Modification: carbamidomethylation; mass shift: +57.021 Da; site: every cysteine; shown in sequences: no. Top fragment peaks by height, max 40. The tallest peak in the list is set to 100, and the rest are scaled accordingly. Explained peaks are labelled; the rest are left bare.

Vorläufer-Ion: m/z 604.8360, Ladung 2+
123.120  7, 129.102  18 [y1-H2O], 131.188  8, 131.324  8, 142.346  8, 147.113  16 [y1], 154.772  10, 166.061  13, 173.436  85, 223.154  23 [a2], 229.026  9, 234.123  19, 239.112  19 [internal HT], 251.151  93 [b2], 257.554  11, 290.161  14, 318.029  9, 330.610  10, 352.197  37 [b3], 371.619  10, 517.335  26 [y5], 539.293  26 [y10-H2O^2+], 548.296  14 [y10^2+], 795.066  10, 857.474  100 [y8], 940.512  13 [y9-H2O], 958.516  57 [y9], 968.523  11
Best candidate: LHTPQDGLSLK - secure, 99%
Modifications: none | Formula: C53H89N15O17 | Mass error: +1.1 ppm | Backbone bonds with an ion: 5 of 10 | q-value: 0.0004 | From protein: Centrosome and spindle pole associated protein 1 (Cspp1, B2RX88) | Taxon: Mus musculus | Measured neutral mass: 1207.657 Da

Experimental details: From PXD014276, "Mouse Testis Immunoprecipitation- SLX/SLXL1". The origin of the sample is Mus musculus. Experimental condition: material: testis lysate; treatment: SLX/SLXL1 antibody immunoprecipitation. Proteolysis was carried out with trypsin. Fragmentation = HCD.